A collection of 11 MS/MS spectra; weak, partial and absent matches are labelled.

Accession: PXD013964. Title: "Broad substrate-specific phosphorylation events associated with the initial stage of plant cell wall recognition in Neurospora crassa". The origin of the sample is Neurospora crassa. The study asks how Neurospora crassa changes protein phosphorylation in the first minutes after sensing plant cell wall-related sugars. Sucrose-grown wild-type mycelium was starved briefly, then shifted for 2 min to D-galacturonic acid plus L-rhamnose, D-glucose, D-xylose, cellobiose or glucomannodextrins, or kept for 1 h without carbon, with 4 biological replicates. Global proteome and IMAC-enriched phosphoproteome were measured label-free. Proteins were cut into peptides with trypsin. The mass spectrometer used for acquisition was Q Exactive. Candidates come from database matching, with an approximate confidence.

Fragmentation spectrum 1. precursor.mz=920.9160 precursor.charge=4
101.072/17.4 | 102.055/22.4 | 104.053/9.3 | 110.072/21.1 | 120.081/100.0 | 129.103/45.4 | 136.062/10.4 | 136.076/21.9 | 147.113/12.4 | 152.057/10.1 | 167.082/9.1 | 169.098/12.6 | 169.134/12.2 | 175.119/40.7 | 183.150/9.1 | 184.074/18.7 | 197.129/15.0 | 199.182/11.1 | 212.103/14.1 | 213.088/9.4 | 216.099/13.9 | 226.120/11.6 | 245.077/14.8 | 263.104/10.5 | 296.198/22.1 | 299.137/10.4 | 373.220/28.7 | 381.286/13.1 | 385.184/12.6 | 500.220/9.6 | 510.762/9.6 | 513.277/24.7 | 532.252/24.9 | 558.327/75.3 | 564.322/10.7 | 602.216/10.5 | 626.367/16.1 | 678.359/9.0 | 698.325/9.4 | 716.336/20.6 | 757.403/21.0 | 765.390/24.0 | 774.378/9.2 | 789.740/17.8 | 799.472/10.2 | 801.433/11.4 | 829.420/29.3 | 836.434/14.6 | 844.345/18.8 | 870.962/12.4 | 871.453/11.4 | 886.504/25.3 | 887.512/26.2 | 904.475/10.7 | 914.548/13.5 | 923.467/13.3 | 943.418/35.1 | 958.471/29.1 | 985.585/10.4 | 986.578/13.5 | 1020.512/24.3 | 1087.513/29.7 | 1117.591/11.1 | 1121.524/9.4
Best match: [+42.0106]-ADRFPSLEEFDSGAQTEIKEGSGS[+79.9663]PSASNFLER (medium); else [+42.0106]-ADRFPSLEEFDSGAQTEIKEGS[+79.9663]GSPSASNFLER (very low)
The site of the modification is ambiguous.
From protein: Clathrin light chain (NCU04115, Q1K7N3) | Location: 2-34 | Precursor neutral mass: 3679.635 Da
Explained peaks, assuming the first:
175.12,y1
564.32,y4
678.36,y5
765.39,y6
836.43,y7
923.47,y8
1020.51,y9
510.76,y9^2+
385.18,b3
532.25,b4
716.34,b6
829.42,b7
958.47,b8
1087.51,b9
774.38,y15-98^2+
698.33,b6-18
801.43,a7
216.10,internal SGA
101.07,immonium Q
102.06,immonium E
120.08,immonium F

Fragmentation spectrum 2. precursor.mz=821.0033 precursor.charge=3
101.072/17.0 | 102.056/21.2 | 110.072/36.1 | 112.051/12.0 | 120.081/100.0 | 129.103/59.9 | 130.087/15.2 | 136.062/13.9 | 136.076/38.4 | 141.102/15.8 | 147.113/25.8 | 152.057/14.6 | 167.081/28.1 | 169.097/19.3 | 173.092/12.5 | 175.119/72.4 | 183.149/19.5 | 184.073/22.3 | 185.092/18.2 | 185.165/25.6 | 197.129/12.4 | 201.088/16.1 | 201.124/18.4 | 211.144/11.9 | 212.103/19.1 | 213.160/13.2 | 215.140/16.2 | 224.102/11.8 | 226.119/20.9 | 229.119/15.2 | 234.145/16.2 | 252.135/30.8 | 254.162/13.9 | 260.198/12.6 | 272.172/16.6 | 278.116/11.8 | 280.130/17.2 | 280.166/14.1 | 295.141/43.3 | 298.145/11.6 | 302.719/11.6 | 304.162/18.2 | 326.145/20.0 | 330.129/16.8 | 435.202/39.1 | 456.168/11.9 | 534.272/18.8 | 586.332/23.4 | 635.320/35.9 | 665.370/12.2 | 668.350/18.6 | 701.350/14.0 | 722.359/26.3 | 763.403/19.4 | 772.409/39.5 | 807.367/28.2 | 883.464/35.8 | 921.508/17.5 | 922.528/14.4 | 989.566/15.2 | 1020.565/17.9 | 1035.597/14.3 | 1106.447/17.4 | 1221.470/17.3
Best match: AGTEDIAEEILDDS[+79.9663]DGDTVMER (fairly high)
Molecular formula: C95H154N25O47PS | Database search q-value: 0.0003 | From protein: Nuclear condensin complex subunit 3 (NCU06216, Q7SBA7) | Location: 1170-1191 | Precursor neutral mass: 2459.988 Da
Explained peaks:
175.12,y1
304.16,y2
435.20,y3
534.27,y4
635.32,y5
807.37,y7
1106.45,y10-98
1221.47,y11-98
212.10,b3-18
456.17,b5-18
101.07,a2
330.13,internal AEE
102.06,immonium E

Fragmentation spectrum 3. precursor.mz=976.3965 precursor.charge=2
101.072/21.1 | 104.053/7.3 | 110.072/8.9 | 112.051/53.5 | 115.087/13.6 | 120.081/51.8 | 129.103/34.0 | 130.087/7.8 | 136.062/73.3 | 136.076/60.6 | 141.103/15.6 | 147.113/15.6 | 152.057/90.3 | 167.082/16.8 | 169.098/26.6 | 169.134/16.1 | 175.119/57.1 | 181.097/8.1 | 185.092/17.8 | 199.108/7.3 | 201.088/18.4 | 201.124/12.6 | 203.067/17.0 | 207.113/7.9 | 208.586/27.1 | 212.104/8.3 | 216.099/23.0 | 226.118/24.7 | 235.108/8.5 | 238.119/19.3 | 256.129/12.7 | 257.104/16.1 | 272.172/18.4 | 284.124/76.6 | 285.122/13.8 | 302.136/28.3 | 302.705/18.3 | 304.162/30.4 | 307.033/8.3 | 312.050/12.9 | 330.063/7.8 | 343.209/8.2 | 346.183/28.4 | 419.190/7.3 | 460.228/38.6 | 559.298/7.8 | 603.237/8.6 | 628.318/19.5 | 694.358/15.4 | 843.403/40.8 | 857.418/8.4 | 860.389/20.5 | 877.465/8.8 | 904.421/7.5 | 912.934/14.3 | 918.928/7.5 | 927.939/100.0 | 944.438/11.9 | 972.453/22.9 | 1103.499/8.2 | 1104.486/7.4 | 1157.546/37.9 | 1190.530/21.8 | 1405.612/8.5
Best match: DSVFSQSMESQS[+79.9663]VNGGGR (fairly high); else DSVFSQSMES[+79.9663]QSVNGGGR (very low)
The site of the modification is ambiguous.
Molecular formula: C74H119N24O34PS | From protein: Carnitine acetyl transferase (NCU01611, Q1K558) | Location: 569-586 | Precursor neutral mass: 1950.778 Da
Explained peaks, assuming the first:
175.12,y1
346.18,y4
460.23,y5
559.30,y6
203.07,b2
302.14,b3
628.32,y7-98
843.40,y9-98
972.45,y10-98
1103.50,y11-98
1190.53,y12-98
1405.61,y14-98
284.12,b3-18
101.07,immonium Q
104.05,immonium M
120.08,immonium F

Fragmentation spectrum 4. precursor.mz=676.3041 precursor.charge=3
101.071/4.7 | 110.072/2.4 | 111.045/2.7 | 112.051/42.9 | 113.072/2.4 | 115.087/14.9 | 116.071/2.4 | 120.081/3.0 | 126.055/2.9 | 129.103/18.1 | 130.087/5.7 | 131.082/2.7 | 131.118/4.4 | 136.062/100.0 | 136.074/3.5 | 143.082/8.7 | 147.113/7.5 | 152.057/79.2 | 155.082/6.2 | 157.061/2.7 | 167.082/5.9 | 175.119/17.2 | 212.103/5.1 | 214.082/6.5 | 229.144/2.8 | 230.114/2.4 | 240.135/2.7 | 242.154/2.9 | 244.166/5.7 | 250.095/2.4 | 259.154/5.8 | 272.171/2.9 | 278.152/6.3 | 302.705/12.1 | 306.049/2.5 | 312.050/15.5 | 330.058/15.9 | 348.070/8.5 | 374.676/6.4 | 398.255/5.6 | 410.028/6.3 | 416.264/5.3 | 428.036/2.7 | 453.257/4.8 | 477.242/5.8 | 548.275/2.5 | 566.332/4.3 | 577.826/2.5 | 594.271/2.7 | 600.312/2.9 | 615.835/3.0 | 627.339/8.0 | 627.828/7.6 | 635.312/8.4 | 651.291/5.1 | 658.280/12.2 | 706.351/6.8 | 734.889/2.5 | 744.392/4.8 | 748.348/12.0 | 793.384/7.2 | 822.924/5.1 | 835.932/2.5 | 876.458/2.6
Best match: AAGT[+79.9663]TSKRTS[+79.9663]LSASASTNR (very low); else AAGTT[+79.9663]SKRTS[+79.9663]LSASASTNR (very low); else AAGTTS[+79.9663]KRTS[+79.9663]LSASASTNR (very low); else AAGTT[+79.9663]S[+79.9663]KRTSLSASASTNR (very low)
The site of the modification is ambiguous.
Precursor neutral mass: 2025.890 Da
Explained peaks, assuming the first:
175.12,y1
477.24,y4
548.28,y5
635.31,y6
706.35,y7
793.38,y8
143.08,b2
115.09,a2

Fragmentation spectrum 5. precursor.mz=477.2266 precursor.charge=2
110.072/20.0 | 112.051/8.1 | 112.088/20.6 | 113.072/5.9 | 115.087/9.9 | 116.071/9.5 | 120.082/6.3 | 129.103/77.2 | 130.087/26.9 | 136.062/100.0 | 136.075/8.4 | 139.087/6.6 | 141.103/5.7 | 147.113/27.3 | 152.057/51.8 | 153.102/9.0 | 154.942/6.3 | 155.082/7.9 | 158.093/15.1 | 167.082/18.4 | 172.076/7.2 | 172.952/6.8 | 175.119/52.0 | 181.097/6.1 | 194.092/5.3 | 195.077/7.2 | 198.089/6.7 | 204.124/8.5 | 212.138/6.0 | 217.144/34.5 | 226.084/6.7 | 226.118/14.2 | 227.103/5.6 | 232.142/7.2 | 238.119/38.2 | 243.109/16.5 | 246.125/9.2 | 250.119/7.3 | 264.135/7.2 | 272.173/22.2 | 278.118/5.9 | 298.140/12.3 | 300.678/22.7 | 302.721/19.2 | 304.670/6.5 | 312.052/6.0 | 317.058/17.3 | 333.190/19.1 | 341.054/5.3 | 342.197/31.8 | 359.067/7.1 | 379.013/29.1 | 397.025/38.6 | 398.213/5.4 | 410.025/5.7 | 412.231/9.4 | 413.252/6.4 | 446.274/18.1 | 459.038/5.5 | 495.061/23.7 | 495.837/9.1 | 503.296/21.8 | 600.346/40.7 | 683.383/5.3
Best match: ATT[+79.9663]PGLTGR (fairly high); else AT[+79.9663]TPGLTGR (very low)
The site of the modification is ambiguous.
Molecular formula: C36H65N12O16P | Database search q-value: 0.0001 | From protein: Karyogamy protein (NCU08600, Q7SDG2) | Location: 1160-1168 | Precursor neutral mass: 952.439 Da
Explained peaks, assuming the first:
175.12,y1
232.14,y2
333.19,y3
446.27,y4
503.30,y5
600.35,y6
300.68,y6^2+
158.09,y1-17
683.38,y7-98
342.20,y7-98^2+
155.08,b2-18
112.09,immonium R-17

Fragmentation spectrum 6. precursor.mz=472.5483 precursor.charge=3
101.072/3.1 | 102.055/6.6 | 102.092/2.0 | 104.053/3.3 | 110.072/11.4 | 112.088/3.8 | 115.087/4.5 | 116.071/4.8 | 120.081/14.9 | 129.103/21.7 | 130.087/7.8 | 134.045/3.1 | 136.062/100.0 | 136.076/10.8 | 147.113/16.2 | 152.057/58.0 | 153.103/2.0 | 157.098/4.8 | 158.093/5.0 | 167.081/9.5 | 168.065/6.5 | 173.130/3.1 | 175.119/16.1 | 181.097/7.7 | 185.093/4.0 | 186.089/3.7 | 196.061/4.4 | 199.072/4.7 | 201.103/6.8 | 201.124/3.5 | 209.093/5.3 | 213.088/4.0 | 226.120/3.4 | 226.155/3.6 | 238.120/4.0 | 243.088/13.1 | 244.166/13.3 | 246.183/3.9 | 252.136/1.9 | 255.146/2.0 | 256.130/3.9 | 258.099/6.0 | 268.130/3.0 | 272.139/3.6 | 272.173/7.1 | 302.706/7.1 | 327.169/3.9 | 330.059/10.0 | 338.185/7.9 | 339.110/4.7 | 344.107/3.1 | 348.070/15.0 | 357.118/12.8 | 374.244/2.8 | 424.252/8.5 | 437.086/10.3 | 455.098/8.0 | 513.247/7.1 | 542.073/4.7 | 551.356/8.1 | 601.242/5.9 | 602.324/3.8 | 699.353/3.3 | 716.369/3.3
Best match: VGGTS[+79.9663]FANNNGAVK (low); else VGGT[+79.9663]SFANNNGAVK (very low)
The site of the modification is ambiguous.
From protein: Protein ras-1 (ras-1, P22126) | Location: 180-193 | Precursor neutral mass: 1414.623 Da
Explained peaks, assuming the first:
147.11,y1
246.18,y2
374.24,y4
602.32,y6
716.37,y7
157.10,b2
130.09,y1-17
699.35,y7-17
129.10,a2
120.08,immonium F

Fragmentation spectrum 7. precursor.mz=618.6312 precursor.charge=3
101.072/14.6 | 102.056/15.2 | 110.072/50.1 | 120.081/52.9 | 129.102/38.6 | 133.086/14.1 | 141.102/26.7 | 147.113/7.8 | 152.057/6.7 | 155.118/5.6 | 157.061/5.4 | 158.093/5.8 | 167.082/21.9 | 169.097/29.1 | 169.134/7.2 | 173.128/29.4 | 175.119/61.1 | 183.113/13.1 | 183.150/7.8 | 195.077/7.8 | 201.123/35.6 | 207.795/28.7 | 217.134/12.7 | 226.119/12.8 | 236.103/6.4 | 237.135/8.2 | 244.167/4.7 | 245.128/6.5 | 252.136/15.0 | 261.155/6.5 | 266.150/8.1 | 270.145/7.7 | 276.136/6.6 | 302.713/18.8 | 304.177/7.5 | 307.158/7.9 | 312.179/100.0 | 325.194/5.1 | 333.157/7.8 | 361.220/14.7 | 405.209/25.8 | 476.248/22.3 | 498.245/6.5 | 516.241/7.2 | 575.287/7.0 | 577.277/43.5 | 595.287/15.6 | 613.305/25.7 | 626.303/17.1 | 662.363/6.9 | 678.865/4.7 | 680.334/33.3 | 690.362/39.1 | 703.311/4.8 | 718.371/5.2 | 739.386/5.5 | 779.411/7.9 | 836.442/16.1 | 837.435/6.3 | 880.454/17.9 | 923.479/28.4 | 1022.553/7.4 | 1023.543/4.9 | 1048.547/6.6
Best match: SS[+79.9663]PPPFLPATVFQGSNK (medium); else S[+79.9663]SPPPFLPATVFQGSNK (very low)
The site of the modification is ambiguous.
From protein: Uncharacterized protein (NCU03106, Q7SFY8) | Location: 149-165 | Precursor neutral mass: 1852.872 Da
Explained peaks, assuming the first:
147.11,y1
261.16,y2
405.21,y4
680.33,y6
779.41,y7
880.45,y8
476.25,y9^2+
1048.55,y10
129.10,y1-18
516.24,y5-17
157.06,b2-98
595.29,b6-98
101.07,immonium Q
120.08,immonium F

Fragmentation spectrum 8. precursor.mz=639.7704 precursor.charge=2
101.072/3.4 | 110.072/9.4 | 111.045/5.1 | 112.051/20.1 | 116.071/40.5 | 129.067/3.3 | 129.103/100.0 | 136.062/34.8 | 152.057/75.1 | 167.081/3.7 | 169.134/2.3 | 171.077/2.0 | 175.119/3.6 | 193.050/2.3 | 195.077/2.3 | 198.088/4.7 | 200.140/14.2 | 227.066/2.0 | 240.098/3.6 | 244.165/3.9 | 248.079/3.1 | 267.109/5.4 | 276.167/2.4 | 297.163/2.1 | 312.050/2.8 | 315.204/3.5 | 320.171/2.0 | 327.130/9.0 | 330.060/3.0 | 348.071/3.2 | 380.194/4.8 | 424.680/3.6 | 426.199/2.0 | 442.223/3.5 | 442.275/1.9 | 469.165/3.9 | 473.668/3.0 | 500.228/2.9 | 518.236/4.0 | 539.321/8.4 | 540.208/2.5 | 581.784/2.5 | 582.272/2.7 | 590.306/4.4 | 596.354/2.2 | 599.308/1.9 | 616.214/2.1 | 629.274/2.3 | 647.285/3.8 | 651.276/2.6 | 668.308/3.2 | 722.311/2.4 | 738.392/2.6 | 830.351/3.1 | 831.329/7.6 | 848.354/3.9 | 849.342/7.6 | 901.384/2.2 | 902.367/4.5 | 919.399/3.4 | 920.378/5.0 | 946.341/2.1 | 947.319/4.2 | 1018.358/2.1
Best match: QS[+79.9663]SLHESDAKP (low); else QSS[+79.9663]LHESDAKP (very low)
The site of the modification is ambiguous.
From protein: AMP deaminase (NCU02979, F5HH09) | Location: 998-1008 | Precursor neutral mass: 1277.526 Da
Explained peaks, assuming the first:
116.07,y1
244.17,y2
315.20,y3
500.23,y5-17
629.27,y6-17
198.09,b2-98
616.21,b5-17
946.34,b8-18
947.32,b8-17
473.67,b8-18^2+
1018.36,b9-17
101.07,a1
110.07,immonium H

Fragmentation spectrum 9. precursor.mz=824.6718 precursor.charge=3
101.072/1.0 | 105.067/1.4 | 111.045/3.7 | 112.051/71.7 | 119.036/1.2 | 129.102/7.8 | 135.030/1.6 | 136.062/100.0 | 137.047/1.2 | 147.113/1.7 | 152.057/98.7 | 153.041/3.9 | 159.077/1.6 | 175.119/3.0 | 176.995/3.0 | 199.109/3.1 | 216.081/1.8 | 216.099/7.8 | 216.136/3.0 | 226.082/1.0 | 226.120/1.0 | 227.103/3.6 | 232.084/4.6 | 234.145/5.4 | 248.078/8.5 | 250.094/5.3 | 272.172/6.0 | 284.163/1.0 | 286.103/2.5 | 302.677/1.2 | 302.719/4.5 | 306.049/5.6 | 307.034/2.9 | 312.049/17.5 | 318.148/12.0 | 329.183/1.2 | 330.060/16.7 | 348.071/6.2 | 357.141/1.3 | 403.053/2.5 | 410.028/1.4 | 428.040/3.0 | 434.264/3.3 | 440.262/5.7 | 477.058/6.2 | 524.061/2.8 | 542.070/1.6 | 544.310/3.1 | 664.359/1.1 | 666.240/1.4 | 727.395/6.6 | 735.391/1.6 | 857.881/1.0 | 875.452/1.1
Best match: SKSQIPES[+79.9663]SDGESSAS[+79.9663]ATETVSK (very low); else SKSQIPESSDGES[+79.9663]SAS[+79.9663]ATETVSK (very low); else SKSQIPESSDGESS[+79.9663]AS[+79.9663]ATETVSK (very low); else SKSQIPESS[+79.9663]DGESSAS[+79.9663]ATETVSK (very low)
The site of the modification is ambiguous.
Precursor neutral mass: 2470.994 Da
Explained peaks, assuming the first:
147.11,y1
234.15,y2
434.26,y4
664.36,y6
735.39,y7
216.14,b2
544.31,b5
129.10,y1-18
875.45,y9-98
199.11,b2-17
101.07,immonium Q

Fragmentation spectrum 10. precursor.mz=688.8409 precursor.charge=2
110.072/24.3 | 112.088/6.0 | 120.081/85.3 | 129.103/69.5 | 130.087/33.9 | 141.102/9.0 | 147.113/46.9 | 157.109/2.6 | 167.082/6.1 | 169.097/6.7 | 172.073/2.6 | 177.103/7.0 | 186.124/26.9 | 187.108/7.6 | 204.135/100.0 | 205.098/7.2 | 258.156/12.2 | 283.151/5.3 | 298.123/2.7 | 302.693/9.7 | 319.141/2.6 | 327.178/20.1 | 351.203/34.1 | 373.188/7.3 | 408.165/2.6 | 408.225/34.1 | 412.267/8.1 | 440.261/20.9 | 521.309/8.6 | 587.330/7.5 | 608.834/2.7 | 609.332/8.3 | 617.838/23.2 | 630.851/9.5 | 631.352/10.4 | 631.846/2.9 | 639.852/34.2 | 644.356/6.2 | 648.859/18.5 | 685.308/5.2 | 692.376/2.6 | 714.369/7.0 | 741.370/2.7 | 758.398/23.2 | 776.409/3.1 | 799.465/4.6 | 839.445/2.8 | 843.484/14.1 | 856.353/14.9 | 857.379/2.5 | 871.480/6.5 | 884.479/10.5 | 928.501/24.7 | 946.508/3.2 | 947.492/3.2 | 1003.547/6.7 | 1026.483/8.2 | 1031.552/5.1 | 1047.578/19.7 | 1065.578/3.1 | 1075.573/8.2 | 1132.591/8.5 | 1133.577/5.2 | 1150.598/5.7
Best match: RTS[+79.9663]IFGNLGFGK (fairly high)
Molecular formula: C59H94N17O19P | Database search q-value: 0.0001 | From protein: PH domain-containing protein (NCU00935, Q7SFB2) | Location: 292-303 | Precursor neutral mass: 1375.667 Da
Explained peaks:
147.11,y1
204.14,y2
351.20,y3
408.23,y4
521.31,y5
692.38,y7
839.45,y8
258.16,b2
685.31,b5
1026.48,b9
129.10,y1-18
130.09,y1-17
186.12,y2-18
187.11,y2-17
327.18,b3-98
440.26,b4-98
587.33,b5-98
644.36,b6-98
758.40,b7-98
871.48,b8-98
928.50,b9-98
1075.57,b10-98
1132.59,b11-98
639.85,parent-98^2+
172.07,internal GN
177.10,internal FG-28
205.10,internal FG
319.14,internal FGN
112.09,immonium R-17
120.08,immonium F

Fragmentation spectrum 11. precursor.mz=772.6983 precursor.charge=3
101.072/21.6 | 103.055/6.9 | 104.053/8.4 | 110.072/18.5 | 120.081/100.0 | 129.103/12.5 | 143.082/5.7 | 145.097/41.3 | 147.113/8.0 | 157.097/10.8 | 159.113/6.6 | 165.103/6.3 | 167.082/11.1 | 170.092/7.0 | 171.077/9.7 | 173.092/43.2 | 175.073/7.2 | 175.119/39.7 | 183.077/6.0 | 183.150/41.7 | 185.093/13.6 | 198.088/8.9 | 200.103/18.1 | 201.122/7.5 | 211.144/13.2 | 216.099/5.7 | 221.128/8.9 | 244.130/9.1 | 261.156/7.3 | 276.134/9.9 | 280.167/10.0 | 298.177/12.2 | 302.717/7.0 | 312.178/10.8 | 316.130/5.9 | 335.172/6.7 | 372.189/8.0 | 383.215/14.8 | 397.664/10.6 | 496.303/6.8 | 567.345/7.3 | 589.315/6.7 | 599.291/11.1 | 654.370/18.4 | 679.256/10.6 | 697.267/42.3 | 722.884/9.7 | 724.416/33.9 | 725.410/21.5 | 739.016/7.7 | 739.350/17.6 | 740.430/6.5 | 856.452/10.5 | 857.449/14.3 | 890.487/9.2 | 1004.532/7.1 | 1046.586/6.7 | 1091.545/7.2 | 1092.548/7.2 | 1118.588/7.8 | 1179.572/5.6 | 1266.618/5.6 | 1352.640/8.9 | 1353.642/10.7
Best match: RTS[+79.9663]ASNPMSSVDLSTIEEALK (low); else RTSAS[+79.9663]NPMSSVDLSTIEEALK (very low); else RT[+79.9663]SASNPMSSVDLSTIEEALK (very low)
The site of the modification is ambiguous.
From protein: NADP-dependent malic enzyme (NCU03651, V5IL35) | Location: 209-229 | Precursor neutral mass: 2315.073 Da
Explained peaks, assuming the first:
147.11,y1
589.32,y5
890.49,y8
1118.59,y10
697.27,b6
397.66,b7^2+
129.10,y1-18
599.29,b6-98
679.26,b6-18
104.05,immonium M